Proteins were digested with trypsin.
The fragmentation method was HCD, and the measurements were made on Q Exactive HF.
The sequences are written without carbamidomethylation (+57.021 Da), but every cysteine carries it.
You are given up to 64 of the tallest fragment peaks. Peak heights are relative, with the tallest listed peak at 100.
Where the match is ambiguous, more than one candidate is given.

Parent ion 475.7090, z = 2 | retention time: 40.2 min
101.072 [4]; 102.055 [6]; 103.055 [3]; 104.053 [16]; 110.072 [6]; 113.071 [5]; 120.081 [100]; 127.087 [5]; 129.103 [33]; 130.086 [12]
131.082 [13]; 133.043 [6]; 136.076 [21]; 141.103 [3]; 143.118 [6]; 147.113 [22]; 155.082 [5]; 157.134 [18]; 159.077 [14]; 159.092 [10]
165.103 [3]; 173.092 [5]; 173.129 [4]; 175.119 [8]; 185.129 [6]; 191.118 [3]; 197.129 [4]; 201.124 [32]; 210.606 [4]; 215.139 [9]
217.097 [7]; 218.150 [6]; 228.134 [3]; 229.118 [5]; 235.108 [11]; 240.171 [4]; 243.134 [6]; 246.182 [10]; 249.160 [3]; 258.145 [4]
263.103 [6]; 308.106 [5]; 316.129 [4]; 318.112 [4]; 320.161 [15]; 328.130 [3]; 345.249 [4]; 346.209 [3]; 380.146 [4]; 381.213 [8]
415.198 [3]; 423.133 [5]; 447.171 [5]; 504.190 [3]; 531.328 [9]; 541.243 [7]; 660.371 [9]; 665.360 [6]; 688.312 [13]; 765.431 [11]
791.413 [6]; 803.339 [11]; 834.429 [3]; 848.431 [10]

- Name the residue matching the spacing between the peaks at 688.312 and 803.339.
  The two peaks differ by 115.027; this matches aspartate (D), residue mass 115.027.

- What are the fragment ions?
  [(147.11, "y1 +K"), (218.15, "y2 +A"), (381.21, "y3 +Y"), (541.24, "y4 +C"), (688.31, "y5 +F"), (803.34, "y6 +D"), (263.10, "b2 +FD"), (129.10, "y1-18"), (130.09, "y1-17"), (201.12, "y2-17"), (235.11, "a2"), (308.11, "internal-FC"), (423.13, "internal-DFC"), (120.08, "F immonium"), (133.04, "C(cam) immonium"), (136.08, "Y immonium")]

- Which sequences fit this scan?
  #1 FDFCYAK	near certain

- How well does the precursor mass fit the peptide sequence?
  The theoretical value, m/z 475.7075, yields a relative error of +3.2 ppm.

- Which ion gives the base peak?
  m/z 120.081 is labelled F immonium, which refers to the immonium ion of phenylalanine.

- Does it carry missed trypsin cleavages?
  No site was missed.